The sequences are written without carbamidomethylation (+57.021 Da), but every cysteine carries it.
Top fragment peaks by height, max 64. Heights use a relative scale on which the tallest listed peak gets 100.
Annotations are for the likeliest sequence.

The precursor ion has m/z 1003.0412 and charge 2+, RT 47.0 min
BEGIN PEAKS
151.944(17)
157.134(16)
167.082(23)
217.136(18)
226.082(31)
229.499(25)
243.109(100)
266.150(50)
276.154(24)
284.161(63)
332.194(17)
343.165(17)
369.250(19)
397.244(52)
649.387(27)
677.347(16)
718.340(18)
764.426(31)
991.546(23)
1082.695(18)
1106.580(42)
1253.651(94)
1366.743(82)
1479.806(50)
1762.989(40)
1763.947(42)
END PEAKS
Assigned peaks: 243.109 (b2) | 1253.651 (y10) | 1366.743 (y11) | 284.161 (internal-PSV) | 397.244 (internal-PSVI) | 1479.806 (y12) | 266.150 (internal-PSV-H2O) | 1106.580 (y9) | 1762.989 (y15) | 226.082 (b2-NH3) | 764.426 (y6) | 649.387 (y5) | 276.154 (y2) | 991.546 (y8) | 343.165 (internal-DNI)
Best hit: NQPSVIIFDNIDLFLEK
Certainty: firm, 99%
Modified residues: none
Formula: C93H145N21O28
Precursor mass error: +5.5 ppm
Intensity explained: 76%
Observed mass: 2004.068 Da
Order not shown by the fragments: N1-Q2, P3-V5, N10-I11, L13-L15, E16-K17

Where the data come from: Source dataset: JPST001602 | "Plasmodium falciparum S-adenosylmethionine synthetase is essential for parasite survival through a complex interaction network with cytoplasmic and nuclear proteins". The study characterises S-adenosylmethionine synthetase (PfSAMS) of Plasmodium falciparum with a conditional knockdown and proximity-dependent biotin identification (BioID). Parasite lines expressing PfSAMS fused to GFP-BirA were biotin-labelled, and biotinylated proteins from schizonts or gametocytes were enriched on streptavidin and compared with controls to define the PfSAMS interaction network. Recorded for this sample: organism: Plasmodium falciparum; strain: NF54; extract: streptavidin pull-down of biotinylated proteins; method: nanoLC-MS/MS Orbitrap Exploris 480 DDA positive mode. Protein digestion was performed with trypsin. Ion dissociation was performed by HCD.